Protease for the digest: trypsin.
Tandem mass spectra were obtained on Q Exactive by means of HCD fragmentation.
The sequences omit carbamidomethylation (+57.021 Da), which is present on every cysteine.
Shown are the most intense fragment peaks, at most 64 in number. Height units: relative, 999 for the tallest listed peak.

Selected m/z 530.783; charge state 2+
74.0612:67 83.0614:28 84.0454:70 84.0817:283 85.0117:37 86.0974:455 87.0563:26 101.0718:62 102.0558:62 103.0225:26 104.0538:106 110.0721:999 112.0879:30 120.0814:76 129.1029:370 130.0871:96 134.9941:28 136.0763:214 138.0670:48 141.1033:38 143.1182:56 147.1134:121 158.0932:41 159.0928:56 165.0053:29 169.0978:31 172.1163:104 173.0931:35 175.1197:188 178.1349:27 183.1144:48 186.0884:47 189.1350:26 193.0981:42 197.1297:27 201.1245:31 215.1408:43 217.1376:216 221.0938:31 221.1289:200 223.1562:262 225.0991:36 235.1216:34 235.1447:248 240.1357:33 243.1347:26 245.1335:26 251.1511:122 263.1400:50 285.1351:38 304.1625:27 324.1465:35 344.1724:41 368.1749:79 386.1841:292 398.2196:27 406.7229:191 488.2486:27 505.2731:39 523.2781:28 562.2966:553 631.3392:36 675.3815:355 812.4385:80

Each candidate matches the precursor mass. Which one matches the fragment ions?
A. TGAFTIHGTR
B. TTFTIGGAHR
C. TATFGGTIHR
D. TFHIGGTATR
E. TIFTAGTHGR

D, TFHIGGTATR. How many b and y ions does each candidate match? 1 for A, 1 for B, 2 for C, 7 for D and 2 for E.

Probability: 99%
Labelled peaks:
| m/z | ion |
|---|---|
| 74.0612 | a1+ |
| 86.0974 | immonium L/I |
| 110.0721 | immonium H |
| 112.0879 | immonium R-NH3 |
| 120.0814 | immonium F |
| 158.0932 | y1-NH3+ |
| 173.0931 | int. TA |
| 175.1197 | y1+ |
| 221.1289 | a2+ |
| 223.1562 | int. HI-CO |
| 251.1511 | int. HI |
| 285.1351 | int. FH |
| 368.1749 | b3-H2O+ |
| 386.1841 | b3+ |
| 398.2196 | int. FHI |
| 406.7229 | y8++ |
| 488.2486 | y5-NH3+ |
| 505.2731 | y5+ |
| 562.2966 | y6+ |
| 675.3815 | y7+ |
| 812.4385 | y8+ |